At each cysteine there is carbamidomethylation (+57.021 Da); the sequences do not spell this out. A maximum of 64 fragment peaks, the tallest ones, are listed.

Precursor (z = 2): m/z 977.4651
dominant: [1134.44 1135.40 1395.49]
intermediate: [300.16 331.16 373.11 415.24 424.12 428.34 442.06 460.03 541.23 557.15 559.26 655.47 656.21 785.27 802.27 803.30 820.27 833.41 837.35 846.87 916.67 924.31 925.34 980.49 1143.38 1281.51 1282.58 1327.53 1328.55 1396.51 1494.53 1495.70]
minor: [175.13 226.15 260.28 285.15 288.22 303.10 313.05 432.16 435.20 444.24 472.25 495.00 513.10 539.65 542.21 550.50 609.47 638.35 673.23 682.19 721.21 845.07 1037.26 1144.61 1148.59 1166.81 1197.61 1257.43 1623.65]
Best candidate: SN(deam)GAEVNFPISGTEDFLR - 0.95
Monoisotopic mass: 1952.9116 Da; Intensity explained: 68%; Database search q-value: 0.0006; Protein match: Leucine--tRNA ligase (leuS, D6GSH8); Protein positions: 226-243; Organism: Filifactor alocis; Neutral mass: 1952.916 Da; Stretches of unproven order: S1-A4, P9-I10, G12-D15, L17-R18
Annotation:
y2	288.22
a4	303.10
b4-H2O	313.05
a5	432.16
y3	435.20
b5-H2O	442.06
b5	460.03
b6-H2O	541.23
b6	559.26
b7-NH3	656.21
b7	673.23
b8-H2O	802.27
b8-NH3 or y14-H2O(2+)	803.30
b8	820.27
y7	837.35
y8	924.31
y8 iso1	925.34
y10	1134.44
y10 iso1	1135.40
b13-H2O	1257.43
y11	1281.51
y11 iso1	1282.58
y12	1395.49
y12 iso1	1396.51
y13	1494.53
y13 iso1	1495.70
y14	1623.65

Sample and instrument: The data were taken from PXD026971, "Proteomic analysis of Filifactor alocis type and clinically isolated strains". Source species: Filifactor alocis. Sample details: material: cells; medium: fastidious anaerobe agar; time: 3 days; extract: tryptic digest (PreOmics iST). Enzyme used for proteolysis: trypsin. Tandem mass spectra were obtained on Orbitrap Fusion by means of HCD fragmentation. The fragment scans are low resolution (about ±0.5 m/z).